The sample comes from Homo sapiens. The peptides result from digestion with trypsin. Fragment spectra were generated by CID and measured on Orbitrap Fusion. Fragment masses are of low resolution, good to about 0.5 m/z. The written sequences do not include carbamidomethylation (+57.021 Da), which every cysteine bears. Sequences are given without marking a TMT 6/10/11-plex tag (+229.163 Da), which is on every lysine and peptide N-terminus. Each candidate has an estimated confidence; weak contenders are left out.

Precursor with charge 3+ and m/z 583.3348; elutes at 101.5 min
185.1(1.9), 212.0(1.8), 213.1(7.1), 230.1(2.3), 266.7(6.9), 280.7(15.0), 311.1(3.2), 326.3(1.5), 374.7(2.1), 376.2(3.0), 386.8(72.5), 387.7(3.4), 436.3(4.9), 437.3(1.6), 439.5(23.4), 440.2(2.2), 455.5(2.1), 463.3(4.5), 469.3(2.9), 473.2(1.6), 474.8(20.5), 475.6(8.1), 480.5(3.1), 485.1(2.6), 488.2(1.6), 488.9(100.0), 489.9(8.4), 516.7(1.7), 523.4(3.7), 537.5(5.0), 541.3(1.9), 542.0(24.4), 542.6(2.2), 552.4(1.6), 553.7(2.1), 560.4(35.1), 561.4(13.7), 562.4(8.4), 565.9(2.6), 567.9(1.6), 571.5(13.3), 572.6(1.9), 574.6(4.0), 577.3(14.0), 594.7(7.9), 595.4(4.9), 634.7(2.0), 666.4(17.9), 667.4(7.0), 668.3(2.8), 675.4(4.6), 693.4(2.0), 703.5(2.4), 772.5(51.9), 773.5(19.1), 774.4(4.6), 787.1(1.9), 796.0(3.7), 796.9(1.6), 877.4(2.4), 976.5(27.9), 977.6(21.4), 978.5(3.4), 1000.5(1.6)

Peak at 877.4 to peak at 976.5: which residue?
A residue mass of 99.1, that of valine (V), matches the observed gap of 99.1.

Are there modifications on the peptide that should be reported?
No, nothing to report.

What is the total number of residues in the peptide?
11 residues.

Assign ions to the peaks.
y1 +K (376.2), y2 +S (463.3), y3 +P (560.4), y3(2+) (280.7), y4 +D (675.4), y5 +P (772.5), y5(2+) (386.8), y6(2+) +V (436.3), y8(2+) +PN (542.0), b3 +HIW (666.4), b5 +PN (877.4), b5(2+) (439.5), b6 +V (976.5), b6(2+) (488.9), b7(2+) +P (537.5), b8(2+) +D (594.7), precursor-H2O(3+) (577.3), y3 isotope (561.4), b3 isotope (667.4), y5 isotope (773.5), b6 isotope (977.6)

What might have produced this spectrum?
{"HIWPNVPDPSK": "high"}

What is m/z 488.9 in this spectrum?
m/z 488.9 is assigned as b6(2+), that is, the first 6 residues (HIWPNV), charge 2+.